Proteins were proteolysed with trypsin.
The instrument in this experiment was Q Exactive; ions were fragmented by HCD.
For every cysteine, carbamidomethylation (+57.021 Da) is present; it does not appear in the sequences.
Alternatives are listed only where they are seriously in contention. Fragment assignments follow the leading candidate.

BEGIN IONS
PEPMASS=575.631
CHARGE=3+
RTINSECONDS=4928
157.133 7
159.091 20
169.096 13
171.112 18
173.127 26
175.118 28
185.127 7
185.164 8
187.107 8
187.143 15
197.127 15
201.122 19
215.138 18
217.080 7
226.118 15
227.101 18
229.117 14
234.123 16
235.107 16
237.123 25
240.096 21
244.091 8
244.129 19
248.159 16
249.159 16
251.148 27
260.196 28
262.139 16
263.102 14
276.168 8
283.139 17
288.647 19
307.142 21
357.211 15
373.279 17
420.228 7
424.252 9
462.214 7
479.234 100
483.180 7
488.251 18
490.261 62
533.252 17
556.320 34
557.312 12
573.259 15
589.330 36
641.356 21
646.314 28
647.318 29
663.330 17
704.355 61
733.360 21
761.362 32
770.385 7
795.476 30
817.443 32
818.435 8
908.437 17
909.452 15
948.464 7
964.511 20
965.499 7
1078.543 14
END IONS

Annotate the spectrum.
248.159 y2 +TK
490.261 y6
589.330 y7 +V
704.355 y8 +D
817.443 y9 +L
964.511 y10 +F
1078.543 y11 +N
251.148 b2 +LH
479.234 b5 +GGN
288.647 b6²⁺ +P
647.318 b7 +A
761.362 b8 +N
908.437 b9 +F
237.123 y6-NH3²⁺
462.214 b5-NH3
283.139 internal-NPA

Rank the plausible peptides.
LHGGNPANFLDVGGGATK (almost certain)

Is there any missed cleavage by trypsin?
None were missed.

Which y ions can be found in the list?
y2, y6, y7, y8, y9, y10 and y11.

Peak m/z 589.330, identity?
m/z 589.330: y7, the last 7 residues (VGGGATK), charge 1+.

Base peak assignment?
That's b5 at m/z 479.234, in other words the first 5 residues (LHGGN), charge 1+.